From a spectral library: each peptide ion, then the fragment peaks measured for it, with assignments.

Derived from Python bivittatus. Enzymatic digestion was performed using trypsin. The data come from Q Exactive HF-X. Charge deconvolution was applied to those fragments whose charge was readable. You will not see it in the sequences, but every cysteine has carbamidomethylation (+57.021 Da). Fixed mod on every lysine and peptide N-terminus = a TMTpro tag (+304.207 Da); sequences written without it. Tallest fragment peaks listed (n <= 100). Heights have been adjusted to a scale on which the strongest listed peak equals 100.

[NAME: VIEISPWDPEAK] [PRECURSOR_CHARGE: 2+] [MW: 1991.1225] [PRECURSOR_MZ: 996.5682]
m/z (Th),height,Ion
110.072,5,
120.081,2,
136.076,3,
138.055,1,
159.077,1,
159.092,2,immonium W
173.150,1,
175.119,3,
179.170,2,
183.149,2,
199.108,1,internal-PE-CO
201.124,1,internal-IS
211.144,1,
213.087,1,internal-DP
227.103,2,internal-PE
230.170,13,
232.177,3,
233.180,6,
243.134,1,internal-IE
248.194,1,
284.124,1,
288.203,2,
298.141,1,internal-PEA
300.462,1,
305.214,15,intact tag
323.225,8,
376.288,13,a1
388.290,6,
399.166,5,internal-PWD
404.283,41,b1
406.263,2,
418.299,2,
425.263,2,
442.275,1,
443.248,1,internal-IEIS
450.317,1,
451.320,30,y1
486.198,2,internal-SPWD
489.372,2,a2
517.367,18,b2
519.289,2,
522.357,16,y2
548.374,1,
553.331,5,
562.354,1,
564.404,1,
580.364,1,
587.315,5,
593.337,1,
618.414,4,a3
620.322,3,
638.421,2,
646.409,43,b3
651.400,2,y3
666.415,5,
730.444,3,y4-H2O
731.500,3,a4
747.451,2,
748.452,100,y4
759.493,27,b4
816.492,1,
818.530,3,a5
828.516,5,b5-H2O
834.416,1,
846.525,28,b5
863.478,10,y5
898.417,2,
963.460,3,
988.069,3,
1034.496,3,
1050.563,1,
1085.551,1,
1110.563,1,
1130.661,1,
1146.610,26,y7
1149.705,3,
1150.578,1,
1184.440,1,
1184.533,8,
1216.643,1,
1227.674,2,
1233.643,14,y8
1244.684,31,b8
1310.610,7,
1347.732,2,
1471.781,2,
1476.773,2,
1589.859,3,
1817.976,1,
1831.993,12,
1836.004,12,
1929.076,5,
1993.136,32,
ID confidence: 99%

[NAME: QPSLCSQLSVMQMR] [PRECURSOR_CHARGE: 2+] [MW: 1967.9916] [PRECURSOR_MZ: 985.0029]
m/z (Th),height,Ion
110.072,1,
138.055,10,
158.092,1,y1-NH3
168.066,4,
175.119,6,y1
185.092,1,
186.076,1,
204.087,4,
230.170,9,
232.177,1,
233.180,2,
248.194,3,
276.216,1,
289.133,1,y2-NH3
304.230,1,
305.214,12,intact tag
322.241,5,
323.224,2,
388.288,2,
404.283,2,
405.278,17,a1
432.270,1,
433.273,54,b1
434.218,2,y3
451.320,6,
517.367,1,
564.403,1,
565.259,4,y4
617.359,3,b3
664.328,2,y5
673.298,2,internal-PSLCSQ
702.447,2,a4
730.441,6,b4
751.358,4,y6
855.406,1,
864.442,4,y7
890.472,3,b5
992.501,1,y8
993.502,2,
1079.532,7,y9
1105.564,3,b7
1218.648,3,b8
1239.563,8,y10
1305.677,2,b9
1353.650,4,
1440.680,4,
1519.713,4,y13-NH3
1537.735,74,
1568.819,2,
1647.778,2,
1665.795,1,
1740.838,7,
1791.838,2,
1796.855,12,
1808.848,2,
1813.878,100,
1841.868,4,
1844.889,1,
1951.974,7,
1969.998,69,
ID confidence: 99%

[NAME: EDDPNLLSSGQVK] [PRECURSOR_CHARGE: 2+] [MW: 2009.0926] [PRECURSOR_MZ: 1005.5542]
m/z (Th),height,Ion
179.170,2,
212.103,2,internal-PN
230.170,14,
232.177,3,
233.180,8,
305.214,8,intact tag
323.224,1,
325.187,3,internal-PNL
388.288,3,
406.262,2,a1
434.257,12,b1
438.271,1,internal-PNLL
451.320,41,y1
549.284,26,b2
550.389,17,y2
592.327,2,
646.301,3,b3-H2O
661.421,2,y3-NH3
663.308,2,
664.311,97,b3
678.447,5,y3
735.469,15,y4
761.365,2,b4
797.417,2,
822.501,18,y5
847.411,1,a5
875.407,15,b5
891.522,2,y6-H2O
892.505,1,y6-NH3
896.484,3,
909.533,35,y6
960.496,8,a6
988.035,1,
988.491,22,b6
1022.617,16,y7
1042.590,3,
1073.579,3,a7
1101.575,21,b7
1114.623,2,
1117.632,2,
1135.701,7,y8
1170.596,3,b8-H2O
1185.660,8,
1188.597,5,b8
1190.673,10,
1239.617,1,
1249.745,2,y9
1257.626,3,b9-H2O
1275.638,3,b9
1300.685,1,
1328.784,2,y10-H2O
1329.774,4,y10-NH3
1332.662,2,b10
1346.797,48,y10
1349.689,2,
1432.725,2,a11
1460.719,6,b11
1461.689,2,
1461.831,7,y11
1531.791,1,a12
1559.788,8,b12
1576.846,3,y12
1705.891,3,
1777.931,2,
1780.936,2,
1831.944,5,
1835.957,8,
1848.964,23,
1853.978,35,
1992.079,15,
2010.099,100,precursor
ID confidence: 99%

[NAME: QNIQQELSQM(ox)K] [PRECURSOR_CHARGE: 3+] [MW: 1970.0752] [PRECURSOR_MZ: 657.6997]
m/z (Th),height,Ion
110.072,8,
136.076,2,
146.092,4,
167.082,4,
173.128,2,internal-LS-CO
179.170,2,
181.061,3,
183.113,4,internal-LS-H2O
195.076,8,
197.128,2,
198.087,2,internal-SQ-H2O
199.071,2,
200.139,2,
201.123,2,internal-LS
212.103,4,
213.087,2,
215.139,3,
216.098,9,internal-SQ
217.140,2,
223.071,2,
225.124,2,
230.113,5,internal-QE-CO
230.170,9,
232.177,3,
233.180,6,
239.114,6,
240.098,18,internal-QE-H2O
241.082,8,
242.150,3,internal-IQ
257.124,10,internal-QQ
258.108,20,internal-QE
259.075,3,
305.214,17,intact tag
312.155,2,
322.241,2,
322.706,2,
323.225,6,
352.114,5,
353.182,3,internal-QEL-H2O
368.156,5,internal-QQE-H2O
369.141,8,
371.193,3,internal-QEL
376.288,2,
386.167,5,internal-QQE
388.288,10,
405.278,3,a1
433.273,28,b1
450.318,2,
451.320,62,y1
507.334,3,
519.321,6,a2
530.289,4,b2-NH3
534.357,36,y2-CH4SO
546.312,3,
547.316,97,b2
580.367,2,
598.355,38,y2
615.378,17,
632.405,41,a3
644.409,2,
645.389,13,
659.395,2,
660.401,100,b3
677.427,4,
693.446,2,
696.400,8,
708.404,10,y3-H2O
709.388,5,y3-NH3
714.412,2,
726.414,9,y3
731.438,2,
732.420,2,
749.448,29,y4-CH4SO
760.398,6,
760.463,7,a4
771.432,8,b4-NH3
788.459,62,b4
796.423,2,y4-NH3
805.485,5,
813.447,20,y4
862.532,7,y5-CH4SO
882.463,2,
888.523,2,a5
899.490,6,b5-NH3
907.024,3,
908.523,2,y5-H2O
916.518,29,b5
926.531,4,y5
973.557,2,
991.575,3,y6-CH4SO
1017.565,4,a6
1028.533,7,b6-NH3
1045.560,36,b6
1158.647,3,b7
1296.731,2,
1562.830,2,
1691.872,2,
1811.033,2,
1820.918,2,
1972.183,2,
ID confidence: 99%

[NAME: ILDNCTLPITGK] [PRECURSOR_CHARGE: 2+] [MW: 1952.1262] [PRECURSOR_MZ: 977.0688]
m/z (Th),height,Ion
169.134,1,
173.149,1,
179.169,2,
183.149,2,internal-LP-CO
197.128,2,
211.144,1,internal-LP
230.170,17,
232.177,3,
233.180,6,
248.194,2,
304.214,1,
304.229,2,
305.214,22,intact tag
312.192,1,internal-TLP
345.104,2,
388.287,5,
390.303,21,a1
402.125,2,
417.295,1,
418.298,48,b1
434.257,4,
451.320,12,y1
489.156,2,
490.331,1,y2-H2O
508.341,25,y2
515.318,2,
531.382,15,b2
547.340,2,
548.410,1,
586.231,2,
587.354,1,
590.362,2,
591.378,1,y3-H2O
607.421,4,
609.389,39,y3
619.374,2,
646.409,31,b3
658.390,1,
659.389,3,
661.389,1,
662.401,2,
663.401,2,
664.406,4,
704.463,2,y4-H2O
706.405,1,
717.324,1,
722.475,3,y4
760.452,10,b4
777.479,3,
801.516,4,y5-H2O
806.474,2,
818.521,2,
819.526,100,y5
829.474,2,
892.487,7,a5
919.558,2,
920.483,12,b5
930.521,4,
932.610,13,y6
960.464,1,
993.534,5,a6
1003.518,11,b6-H2O
1006.592,1,
1021.530,28,b6
1033.658,6,y7
1062.593,2,
1090.588,6,
1100.662,1,
1106.620,9,a7
1116.601,17,b7-H2O
1134.614,38,b7
1151.608,2,
1154.685,3,
1193.689,5,y8
1231.666,2,b8
1248.718,1,
1267.768,1,
1307.729,8,y9
1316.758,2,a9
1322.768,1,
1326.728,1,
1344.753,8,b9
1422.757,4,y10
1427.789,1,b10-H2O
1445.795,2,b10
1463.900,4,
1535.842,6,y11
1577.904,3,
1582.929,1,
1665.981,2,
1710.050,2,
1720.961,2,
1723.969,2,
1738.042,7,
1774.977,3,
1779.000,5,
1791.999,18,
1797.018,34,
1935.116,9,
1953.136,56,precursor
ID confidence: 99%